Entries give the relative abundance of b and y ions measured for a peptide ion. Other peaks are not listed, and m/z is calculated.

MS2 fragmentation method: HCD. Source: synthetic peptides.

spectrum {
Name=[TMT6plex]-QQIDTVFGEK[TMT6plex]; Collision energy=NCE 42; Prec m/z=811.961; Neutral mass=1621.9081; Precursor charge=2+
#Product m/z	Rel. Int.	annotation
358.229	100	b1
376.276	53	y1
486.287	63	b2
505.318	9	y2
562.340	28	y3
599.371	14	b3
709.408	27	y4
714.398	48	b4
808.477	5	y5
815.446	20	b5
909.524	11	y6
914.514	9	b6
1024.551	7	y7
1061.583	3	b7
1118.604	2	b8
1137.635	3	y8
1247.647	2	b9
1265.694	2	y9
}

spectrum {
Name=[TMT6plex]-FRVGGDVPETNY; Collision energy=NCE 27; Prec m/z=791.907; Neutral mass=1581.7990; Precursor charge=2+
#Product m/z	Rel. Int.	annotation
182.081	4	y1
296.124	9	y2
377.239	2	b1
397.172	10	y3
431.243	41	b6^2
480.777	12	b7^2
529.303	13	b8^2
533.340	3	b2
593.825	44	b9^2
623.267	44	y5
632.408	2	b3
644.348	39	b10^2
701.370	81	b11^2
722.336	24	y6
861.478	100	b6
960.546	55	b7
1186.642	29	b9
1206.575	2	y11
1287.689	14	b10
1401.732	4	b11
}

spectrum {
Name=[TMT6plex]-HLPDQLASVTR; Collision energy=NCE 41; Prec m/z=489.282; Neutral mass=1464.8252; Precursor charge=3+
#Product m/z	Rel. Int.	annotation
175.119	47	y1
184.118	3	b1^2
240.660	2	b2^2
276.167	6	y2
346.700	13	b4^2
367.229	100	b1
375.235	5	y3
410.729	4	b5^2
445.241	2	y8^2
462.267	25	y4
480.313	63	b2
533.304	43	y5
646.388	15	y6
692.393	21	b4
774.447	7	y7
820.451	4	b5
889.474	5	y8
}

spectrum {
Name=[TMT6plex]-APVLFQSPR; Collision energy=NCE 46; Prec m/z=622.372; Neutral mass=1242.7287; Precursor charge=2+
#Product m/z	Rel. Int.	annotation
175.119	37	y1
272.172	45	y2
301.207	100	b1
359.204	15	y3
398.260	21	b2
487.262	9	y4
497.328	76	b3
610.413	63	b4
634.331	10	y5
747.415	10	y6
757.481	11	b5
846.483	5	y7
885.540	2	b6
943.536	19	y8
}

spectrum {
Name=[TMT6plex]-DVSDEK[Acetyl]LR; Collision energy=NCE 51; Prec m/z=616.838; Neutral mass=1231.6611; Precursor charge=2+
#Product m/z	Rel. Int.	annotation
175.119	100	y1
288.203	9	y2
345.197	88	b1
444.266	17	b2
458.309	11	y3
531.298	8	b3
587.351	9	y4
646.325	25	b4
775.367	3	b5
}

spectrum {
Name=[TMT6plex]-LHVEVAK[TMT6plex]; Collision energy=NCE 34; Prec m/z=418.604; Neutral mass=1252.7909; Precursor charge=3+
#Product m/z	Rel. Int.	annotation
224.160	2	y2^2
240.660	36	b2^2
290.194	16	b3^2
343.254	32	b1
354.716	42	b4^2
376.276	32	y1
404.250	4	b5^2
447.313	70	y2
480.313	100	b2
546.381	34	y3
579.382	7	b3
675.424	18	y4
708.424	7	b4
774.492	1	y5
}

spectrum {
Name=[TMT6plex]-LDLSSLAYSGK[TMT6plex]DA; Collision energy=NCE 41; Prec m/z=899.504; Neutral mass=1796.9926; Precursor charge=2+
#Product m/z	Rel. Int.	annotation
343.254	22	b1
458.281	100	b2
562.340	7	y3
571.365	21	b3
619.361	15	y4
658.397	24	b4
706.393	21	y5
745.429	29	b5
854.980	5	b12^2
858.513	19	b6
869.457	15	y6
929.551	21	b7
940.494	13	y7
1053.578	4	y8
1092.614	5	b8
1140.610	3	y9
1179.646	2	b9
1227.642	3	y10
1236.667	2	b10
1340.726	3	y11
1455.753	2	y12
}

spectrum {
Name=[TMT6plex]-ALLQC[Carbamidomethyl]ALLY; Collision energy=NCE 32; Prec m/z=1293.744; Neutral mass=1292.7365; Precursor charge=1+
#Product m/z	Rel. Int.	annotation
301.207	21	b1
414.291	42	b2
527.375	50	b3
655.434	52	b4
815.465	61	b5
886.502	99	b6
999.586	100	b7
1112.670	44	b8
}

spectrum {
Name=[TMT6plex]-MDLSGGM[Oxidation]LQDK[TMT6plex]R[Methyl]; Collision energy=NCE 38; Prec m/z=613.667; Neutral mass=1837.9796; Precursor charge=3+
#Product m/z	Rel. Int.	annotation
189.135	12	y1
273.700	100	y2^2
331.213	3	y3^2
361.211	6	b1
395.243	1	y4^2
451.785	5	y5^2
476.238	20	b2
546.393	9	y2
582.324	2	y8^2
589.322	7	b3
661.419	1	y3
676.354	4	b4
682.382	2	y10^2
733.375	2	b5
790.397	11	b6
937.432	2	b7
1293.602	2	b10
}

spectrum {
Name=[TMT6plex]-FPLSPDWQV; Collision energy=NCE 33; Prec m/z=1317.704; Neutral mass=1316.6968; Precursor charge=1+
#Product m/z	Rel. Int.	annotation
377.239	100	b1
432.224	5	y3
474.291	17	b2
587.375	49	b3
644.304	29	y5
674.407	80	b4
731.336	9	y6
886.487	60	b6
941.473	24	y8
1072.567	11	b7
1200.625	15	b8
}

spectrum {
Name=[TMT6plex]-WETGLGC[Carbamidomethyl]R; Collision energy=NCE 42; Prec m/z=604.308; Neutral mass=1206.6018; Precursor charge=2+
#Product m/z	Rel. Int.	annotation
175.119	100	y1
335.150	10	y2
392.171	15	y3
416.250	37	b1
505.255	6	y4
545.292	31	b2
562.277	16	y5
646.340	17	b3
663.324	36	y6
703.361	51	b4
792.367	17	y7
816.445	13	b5
873.467	12	b6
}

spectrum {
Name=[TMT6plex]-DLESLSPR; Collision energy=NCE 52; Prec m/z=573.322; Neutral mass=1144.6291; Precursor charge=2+
#Product m/z	Rel. Int.	annotation
175.119	41	y1
272.172	29	y2
345.197	100	b1
359.204	8	y3
458.281	42	b2
472.288	5	y4
559.320	34	y5
587.324	73	b3
674.356	39	b4
688.362	2	y6
787.440	2	b5
801.446	9	y7
}

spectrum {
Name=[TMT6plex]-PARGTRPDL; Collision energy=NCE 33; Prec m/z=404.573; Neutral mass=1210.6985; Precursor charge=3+
#Product m/z	Rel. Int.	annotation
132.102	44	y1
277.684	87	b3^2
306.195	12	b4^2
327.223	6	b1
344.182	56	y3
356.719	31	b5^2
398.260	100	b2
434.769	19	b6^2
483.296	6	b7^2
500.283	19	y4
601.330	19	y5
658.352	87	y6
712.430	12	b5
}